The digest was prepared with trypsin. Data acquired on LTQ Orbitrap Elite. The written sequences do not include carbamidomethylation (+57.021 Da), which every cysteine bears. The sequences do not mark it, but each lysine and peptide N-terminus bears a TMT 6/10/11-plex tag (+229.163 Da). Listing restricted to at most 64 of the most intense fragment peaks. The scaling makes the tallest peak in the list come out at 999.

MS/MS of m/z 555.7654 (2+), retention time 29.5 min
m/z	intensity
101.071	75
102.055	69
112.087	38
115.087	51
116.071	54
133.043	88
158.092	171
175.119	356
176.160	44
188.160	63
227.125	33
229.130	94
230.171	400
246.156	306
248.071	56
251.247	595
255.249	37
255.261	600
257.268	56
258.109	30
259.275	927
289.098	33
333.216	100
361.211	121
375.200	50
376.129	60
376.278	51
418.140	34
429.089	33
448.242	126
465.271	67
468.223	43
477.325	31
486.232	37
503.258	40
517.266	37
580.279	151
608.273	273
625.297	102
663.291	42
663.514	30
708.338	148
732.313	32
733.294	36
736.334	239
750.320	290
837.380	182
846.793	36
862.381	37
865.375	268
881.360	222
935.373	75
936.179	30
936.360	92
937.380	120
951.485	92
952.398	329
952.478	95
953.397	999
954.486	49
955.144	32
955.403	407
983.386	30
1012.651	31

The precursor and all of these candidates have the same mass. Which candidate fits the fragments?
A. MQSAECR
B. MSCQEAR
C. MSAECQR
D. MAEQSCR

Candidate B: MSCQEAR. b and y ions matched in the spectrum: 3 for A, 11 for B, 5 for C and 3 for D.

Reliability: 0.99
Matched peaks: y1 at 175.119, y2 at 246.156, y3 at 375.200, y4 at 503.258, y5 at 663.291, y6 at 750.320, b1 at 361.211, b2 at 448.242, b3 at 608.273, b4 at 736.334, b5 at 865.375, y1-NH3 at 158.092, y2-NH3 at 229.130, y4-NH3 at 486.232, y6-H2O at 732.313, y6-NH3 at 733.294, a1 at 333.216, a3 at 580.279, a4 at 708.338, a5 at 837.380, int(SCQ) at 376.129, int(CQE) at 418.140, imm. Q at 101.071, imm. E at 102.055, imm. R-NH3 at 112.087, imm. C(cam) at 133.043, tag ion at 230.171